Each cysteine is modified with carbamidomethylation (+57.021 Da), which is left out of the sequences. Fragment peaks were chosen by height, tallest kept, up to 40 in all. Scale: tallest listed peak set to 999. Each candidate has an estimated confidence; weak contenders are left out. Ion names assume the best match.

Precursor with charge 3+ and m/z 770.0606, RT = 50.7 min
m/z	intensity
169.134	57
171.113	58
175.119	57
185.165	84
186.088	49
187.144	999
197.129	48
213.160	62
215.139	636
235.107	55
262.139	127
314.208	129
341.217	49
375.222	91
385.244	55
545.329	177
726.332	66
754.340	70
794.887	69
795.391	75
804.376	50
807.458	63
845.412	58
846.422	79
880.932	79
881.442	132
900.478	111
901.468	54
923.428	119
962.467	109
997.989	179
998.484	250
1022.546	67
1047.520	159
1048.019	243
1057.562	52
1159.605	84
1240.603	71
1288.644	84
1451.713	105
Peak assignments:
262.139 → y(2) +DK
375.222 → y(3) +L
545.329 → y(5) +GL
807.458 → y(7) +YV
1022.546 → y(9) +SQ
1159.605 → y(10) +H
1288.644 → y(11) +E
1451.713 → y(12) +Y
794.887 → y(13)^2 +H
845.412 → y(14)^2 +T
880.932 → y(15)^2 +A
962.467 → y(16)^2 +Y
997.989 → y(17)^2 +A
1047.520 → y(18)^2 +V
215.139 → b(2) +TL
314.208 → b(3) +V
385.244 → b(4) +A
197.129 → b(2)-18
187.144 → a(2)
171.113 → int. VA
185.165 → int. LV-28
213.160 → int. LV
235.107 → int. AY
795.391 → y(13)^2 isotope
998.484 → y(17)^2 isotope
1048.019 → y(18)^2 isotope
Match: TLVAYATHYEHSQYVGLLDK
P(correct): 99%
Lower-ranked matches: none found
Precursor error: +2.8 ppm
Explained intensity: 80%
Bond coverage: 14 of 19
Observed mass: 2307.160 Da
Residues whose order the peaks leave open: T1-L2, S12-Q13, Y14-V15, G16-L17, D19-K20

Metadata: The proteins were cleaved with trypsin. The technique used to fragment the peptides was HCD.